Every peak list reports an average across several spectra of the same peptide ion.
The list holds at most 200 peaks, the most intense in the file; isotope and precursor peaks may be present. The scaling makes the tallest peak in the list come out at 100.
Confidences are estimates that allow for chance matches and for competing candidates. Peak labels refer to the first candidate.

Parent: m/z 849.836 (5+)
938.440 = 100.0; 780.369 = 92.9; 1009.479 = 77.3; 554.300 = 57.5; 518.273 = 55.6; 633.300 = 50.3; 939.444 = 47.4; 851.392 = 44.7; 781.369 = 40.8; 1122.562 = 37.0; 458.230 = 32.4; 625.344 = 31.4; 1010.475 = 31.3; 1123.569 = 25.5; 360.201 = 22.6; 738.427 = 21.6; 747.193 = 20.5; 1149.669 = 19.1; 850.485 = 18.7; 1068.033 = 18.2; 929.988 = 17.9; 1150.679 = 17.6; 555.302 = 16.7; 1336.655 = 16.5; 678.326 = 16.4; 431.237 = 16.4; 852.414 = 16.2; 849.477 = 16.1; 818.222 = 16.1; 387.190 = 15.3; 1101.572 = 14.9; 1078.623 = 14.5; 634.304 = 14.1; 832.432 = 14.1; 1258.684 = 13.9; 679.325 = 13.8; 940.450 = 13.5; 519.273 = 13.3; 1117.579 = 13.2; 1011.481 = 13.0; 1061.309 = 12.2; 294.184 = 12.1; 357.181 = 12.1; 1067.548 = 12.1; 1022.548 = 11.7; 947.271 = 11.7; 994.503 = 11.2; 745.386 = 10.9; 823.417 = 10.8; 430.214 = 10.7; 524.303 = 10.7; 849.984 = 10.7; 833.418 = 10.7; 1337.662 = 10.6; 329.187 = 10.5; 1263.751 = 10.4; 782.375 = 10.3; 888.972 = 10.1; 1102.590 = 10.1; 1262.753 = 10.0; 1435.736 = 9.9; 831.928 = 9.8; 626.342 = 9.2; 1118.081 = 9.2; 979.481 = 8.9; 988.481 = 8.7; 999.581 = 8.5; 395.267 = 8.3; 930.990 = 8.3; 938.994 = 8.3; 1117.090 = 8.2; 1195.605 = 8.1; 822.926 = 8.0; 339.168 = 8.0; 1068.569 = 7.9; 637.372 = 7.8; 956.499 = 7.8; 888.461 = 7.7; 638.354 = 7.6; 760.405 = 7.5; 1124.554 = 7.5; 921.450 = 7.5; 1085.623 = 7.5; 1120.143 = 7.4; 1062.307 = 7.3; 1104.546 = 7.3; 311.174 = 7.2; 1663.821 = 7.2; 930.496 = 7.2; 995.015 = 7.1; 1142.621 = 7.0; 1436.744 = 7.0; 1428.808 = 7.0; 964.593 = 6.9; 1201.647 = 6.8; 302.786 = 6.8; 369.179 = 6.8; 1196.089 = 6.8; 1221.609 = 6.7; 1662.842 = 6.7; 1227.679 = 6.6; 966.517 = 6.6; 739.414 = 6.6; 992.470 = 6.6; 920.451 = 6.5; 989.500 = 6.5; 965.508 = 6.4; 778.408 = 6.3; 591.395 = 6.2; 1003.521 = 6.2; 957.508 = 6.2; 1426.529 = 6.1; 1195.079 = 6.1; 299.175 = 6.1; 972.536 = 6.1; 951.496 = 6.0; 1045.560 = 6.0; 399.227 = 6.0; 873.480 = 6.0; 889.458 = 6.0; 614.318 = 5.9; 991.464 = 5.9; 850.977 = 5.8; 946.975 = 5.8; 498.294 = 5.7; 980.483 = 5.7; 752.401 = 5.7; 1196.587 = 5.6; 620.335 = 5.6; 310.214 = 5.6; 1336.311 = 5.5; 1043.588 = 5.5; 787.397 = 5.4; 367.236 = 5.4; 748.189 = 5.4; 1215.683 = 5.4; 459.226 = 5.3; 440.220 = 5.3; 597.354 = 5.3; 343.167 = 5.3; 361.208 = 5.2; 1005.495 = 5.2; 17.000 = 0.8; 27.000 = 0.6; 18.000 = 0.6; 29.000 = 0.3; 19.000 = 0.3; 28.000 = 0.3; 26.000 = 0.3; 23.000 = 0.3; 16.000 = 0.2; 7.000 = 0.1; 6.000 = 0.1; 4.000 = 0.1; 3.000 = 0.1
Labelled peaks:
| m/z | ion |
|---|---|
| 360.201 | y3+ +GQR |
| 431.237 | y4+ +A |
| 518.273 | y5+ +S |
| 633.300 | y6+ +D |
| 780.369 | y7+ +F |
| 938.440 | y9+ +SA |
| 1009.479 | y10+ +A |
| 1122.562 | y11+ +L |
| 1336.655 | y13+ +DV |
| 1435.736 | y14+ +V |
| 991.464 | y10-H2O+ |
| 1104.546 | y11-H2O+ |
| 339.168 | int EQV-H2O |
| 357.181 | int EQV |
| 395.267 | int PLIA |
| 399.227 | int DVLA |
| 458.230 | int TEQV |
| 361.208 | y3+ isotope |
| 459.226 | int TEQV isotope |
| 519.273 | y5+ isotope |
| 634.304 | y6+ isotope |
| 781.369 | y7+ isotope |
| 782.375 | y7+ 2nd isotope |
| 939.444 | y9+ isotope |
| 940.450 | y9+ 2nd isotope |
| 992.470 | y10-H2O+ isotope |
| 1010.475 | y10+ isotope |
| 1011.481 | y10+ 2nd isotope |
| 1123.569 | y11+ isotope |
| 1124.554 | y11+ 2nd isotope |
| 1337.662 | y13+ isotope |
| 1436.744 | y14+ isotope |
Top candidate: RPIPLIAETGGMNAM[Oxidation]IVDSSALTEQVVVDVLASAFDSAGQR
Match confidence: 0.45
Other possibilities: RPIPLIAETGGM[Oxidation]NAMIVDSSALTEQVVVDVLASAFDSAGQR (0.45)
Source protein: Bifunctional protein PutA (putA, P09546); Location: 876-916

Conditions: Organism(s): Escherichia coli. Tandem mass spectra were obtained by HCD.